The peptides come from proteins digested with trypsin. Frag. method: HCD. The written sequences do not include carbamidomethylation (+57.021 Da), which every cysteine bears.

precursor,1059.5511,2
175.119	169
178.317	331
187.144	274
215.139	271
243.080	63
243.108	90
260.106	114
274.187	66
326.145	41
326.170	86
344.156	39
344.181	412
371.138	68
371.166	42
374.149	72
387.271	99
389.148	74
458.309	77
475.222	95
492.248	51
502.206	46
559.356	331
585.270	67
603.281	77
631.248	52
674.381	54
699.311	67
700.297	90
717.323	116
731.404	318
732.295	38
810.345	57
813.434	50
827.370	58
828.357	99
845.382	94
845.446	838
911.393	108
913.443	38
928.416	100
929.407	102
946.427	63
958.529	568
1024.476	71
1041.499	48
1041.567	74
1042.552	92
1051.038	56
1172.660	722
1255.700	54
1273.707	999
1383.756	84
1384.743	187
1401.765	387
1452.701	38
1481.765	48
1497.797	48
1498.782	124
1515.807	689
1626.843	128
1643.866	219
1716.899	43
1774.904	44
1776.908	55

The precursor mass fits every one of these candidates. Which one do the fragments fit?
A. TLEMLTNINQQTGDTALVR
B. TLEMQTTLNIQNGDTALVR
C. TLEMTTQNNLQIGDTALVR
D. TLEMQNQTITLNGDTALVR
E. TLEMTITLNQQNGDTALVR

The answer is D.

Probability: 0.99
Ion assignments:
1273.707  y12+
845.446  y8+
1172.660  y11+
1515.807  y14+
958.529  y9+
344.181  b3+
1401.765  y13+
559.356  y5+
731.404  y7+
187.144  a2+
215.139  b2+
1643.866  y15+
1384.743  y13-NH3+
175.119  y1+
1626.843  y15-NH3+
1498.782  y14-NH3+
717.323  b6+
260.106  MQ internal
929.407  b8-NH3+
928.416  b8-H2O+
387.271  y3+
828.357  b7-NH3+
475.222  b4+
845.382  b7+
1042.552  y10-NH3+
700.297  b6-NH3+
243.108  QN internal
326.170  b3-H2O+
1383.756  y13-H2O+
603.281  b5+
458.309  y4+
389.148  EMQ internal
1041.567  y10-H2O+
374.149  MQN internal
371.138  EMQ-H2O internal
585.270  b5-H2O+
699.311  b6-H2O+
274.187  y2+
946.427  b8+
827.370  b7-H2O+
1051.038  precursor-NH3++
1255.700  y12-H2O+
674.381  y6+
813.434  y15-H2O++
1041.499  b9-H2O+
1497.797  y14-H2O+
502.206  MQNQ internal
1774.904  y16+
371.166  QNQ internal
326.145  NQT-H2O internal
344.156  NQT internal